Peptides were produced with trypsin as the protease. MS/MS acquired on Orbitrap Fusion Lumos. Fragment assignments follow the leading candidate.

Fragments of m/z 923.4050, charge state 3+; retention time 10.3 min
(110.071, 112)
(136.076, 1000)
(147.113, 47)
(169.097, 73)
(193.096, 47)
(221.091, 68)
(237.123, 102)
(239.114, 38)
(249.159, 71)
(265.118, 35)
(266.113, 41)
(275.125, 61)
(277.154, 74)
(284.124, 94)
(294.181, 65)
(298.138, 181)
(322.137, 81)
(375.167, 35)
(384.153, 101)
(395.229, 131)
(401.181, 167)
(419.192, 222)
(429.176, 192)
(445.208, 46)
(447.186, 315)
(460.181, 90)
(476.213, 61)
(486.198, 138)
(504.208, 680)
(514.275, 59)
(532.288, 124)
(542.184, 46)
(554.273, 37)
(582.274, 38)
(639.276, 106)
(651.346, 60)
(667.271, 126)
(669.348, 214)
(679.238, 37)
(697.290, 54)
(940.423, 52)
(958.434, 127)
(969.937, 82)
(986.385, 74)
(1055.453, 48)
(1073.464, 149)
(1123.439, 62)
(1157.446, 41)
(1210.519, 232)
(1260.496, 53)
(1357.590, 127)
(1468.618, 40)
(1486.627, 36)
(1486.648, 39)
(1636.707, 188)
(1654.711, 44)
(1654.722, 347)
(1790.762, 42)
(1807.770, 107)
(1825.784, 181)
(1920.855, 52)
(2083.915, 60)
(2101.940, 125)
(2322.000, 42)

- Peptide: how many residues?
  24 residues.

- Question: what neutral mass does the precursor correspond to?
  With 1.00728 as the proton mass, (m/z − 1.00728) × 3 = 2767.193 Da.

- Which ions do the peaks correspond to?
  y1 +K at 147.11 | y2 +F at 294.18 | y3 +T at 395.23 | y4 +H at 532.29 | y5 +H at 669.35 | y8 +SSD at 958.43 | y9 +D at 1073.46 | y10 +H at 1210.52 | y11 +F at 1357.59 | y12 +E at 1486.63 | y14 +PA at 1654.72 | y16 +GN at 1825.78 | y17^2 +L at 969.94 | y18 +Y at 2101.94 | y20 +GY at 2322.00 | b3 +[-17.0265]-QAT at 284.12 | b4 +Y at 447.19 | b5 +G at 504.21 | b6 +Y at 667.27 | y2-17 at 277.15 | y4-18 at 514.28 | y8-18 at 940.42 | y9-18 at 1055.45 | y12-18 at 1468.62 | y14-18 at 1636.71 | y16-18 at 1807.77 | y17-18 at 1920.86 | y18-18 at 2083.92 | b3-18 at 266.11 | b4-18 at 429.18 | b5-18 at 486.20 | a4 at 419.19 | a5 at 476.21 | a6 at 639.28 | int(PA) at 169.10 | int(YG-28) at 193.10 | int(YG) at 221.09 | int(TY-28) at 237.12 | int(HT) at 239.11 | int(TY) at 265.12 | int(HH) at 275.13 | int(PAE) at 298.14 | int(TYG) at 322.14 | int(YGY) at 384.15 | int(PAEF) at 445.21 | int(PAEFHD) at 697.29 | immonium H at 110.07 | immonium Y at 136.08

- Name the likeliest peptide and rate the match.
  [-17.0265]-QATYGYYLGNPAEFHDSSDHHTFK
Estimated probability: 99%

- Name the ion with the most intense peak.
  The peak at m/z 136.076 belongs to immonium Y, i.e. the immonium ion of tyrosine.

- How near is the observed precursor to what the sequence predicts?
  The calculated value is m/z 923.4052, and the resulting error is -0.3 ppm.

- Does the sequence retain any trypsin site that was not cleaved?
  It has none.

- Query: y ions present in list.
  y1, y2, y3, y4, y5, y8, y9, y10, y11, y12, y14, y16, y17, y18 and y20.